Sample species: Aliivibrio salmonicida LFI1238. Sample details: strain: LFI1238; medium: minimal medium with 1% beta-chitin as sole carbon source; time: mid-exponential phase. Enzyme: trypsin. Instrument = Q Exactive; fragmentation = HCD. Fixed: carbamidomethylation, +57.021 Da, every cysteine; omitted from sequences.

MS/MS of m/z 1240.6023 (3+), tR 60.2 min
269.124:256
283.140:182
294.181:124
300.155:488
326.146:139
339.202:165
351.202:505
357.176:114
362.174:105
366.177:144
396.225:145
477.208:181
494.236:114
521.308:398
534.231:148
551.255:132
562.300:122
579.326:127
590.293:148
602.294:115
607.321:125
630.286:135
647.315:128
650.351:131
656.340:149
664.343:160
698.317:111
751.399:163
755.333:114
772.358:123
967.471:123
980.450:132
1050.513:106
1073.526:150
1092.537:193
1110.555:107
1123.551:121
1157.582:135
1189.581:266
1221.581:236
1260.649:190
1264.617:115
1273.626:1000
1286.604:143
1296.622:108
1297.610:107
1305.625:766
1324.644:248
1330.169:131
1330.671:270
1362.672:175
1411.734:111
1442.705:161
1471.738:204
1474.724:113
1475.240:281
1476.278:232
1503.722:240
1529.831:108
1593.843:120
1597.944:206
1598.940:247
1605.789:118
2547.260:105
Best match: GELFGPNGPQLPAPNMLM(+15.99)MDRIPLM(+15.99)SETEGLFGK (confidence 0.50) or GELFGPNGPQLPAPNMLMM(+15.99)DRIPLM(+15.99)SETEGLFGK (confidence 0.40)
The doubt is over which residue is modified.
Peak assignments for the leading candidate:
351.202: y(3)
521.308: y(5)
650.351: y(6)
751.399: y(7)
967.471: y(9)
1324.644: y(12)
1593.843: y(14)
1050.513: y(18)(2+)
1221.581: y(21)(2+)
1305.625: y(23)(2+)
1474.724: y(26)(2+)
300.155: b(3)
772.358: b(8)
1110.555: b(11)
1260.649: y(12)-CH4SO
1529.831: y(14)-CH4SO
1189.581: y(21)-CH4SO(2+)
1273.626: y(23)-CH4SO(2+)
1296.622: y(23)-H2O(2+)
698.317: b(7)-NH3
755.333: b(8)-NH3
980.450: b(10)-NH3
1092.537: b(11)-H2O
1471.738: b(15)-H2O
269.124: int GPN
283.140: int GPQ
326.146: int GPNG
339.202: int PQL
366.177: int PNGP
396.225: int GPQL
494.236: int PNGPQ
607.321: int PNGPQL